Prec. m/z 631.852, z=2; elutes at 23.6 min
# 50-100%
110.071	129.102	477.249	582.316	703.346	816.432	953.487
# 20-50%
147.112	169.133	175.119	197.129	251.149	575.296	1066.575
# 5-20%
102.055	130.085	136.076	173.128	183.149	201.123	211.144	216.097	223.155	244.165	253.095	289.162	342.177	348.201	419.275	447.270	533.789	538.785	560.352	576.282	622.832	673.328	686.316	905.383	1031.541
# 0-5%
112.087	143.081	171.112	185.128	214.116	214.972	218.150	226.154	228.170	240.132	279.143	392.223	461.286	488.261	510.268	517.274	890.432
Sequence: VPIHLQSAQNR 0.99
Elemental formula: C54H91N19O16; Explained intensity: 72%; Backbone bonds with an ion: 9 of 10
Ions assigned: imm H = 110.071, imm R-NH3 = 112.087, a2 = 169.133, y1 = 175.119, internal PI-CO = 183.149, b2 = 197.129, internal PI = 211.144, internal QS = 216.097, internal IH-CO = 223.155, internal IH = 251.149, y5-H2O++ = 279.143, y2 = 289.162, internal PIH = 348.201, a4 = 419.275, b4 = 447.270, internal PIHL = 461.286, y8++ = 477.249, y4 = 488.261, y9++ = 533.789, b5 = 560.352, y5 = 575.296, y10++ = 582.316, y6-NH3 = 686.316, y6 = 703.346, y7 = 816.432, y8 = 953.487, y9 = 1066.575

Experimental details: The sample is from Nasonia vitripennis. The protease here was trypsin. Note that the instrument was Q Exactive HF.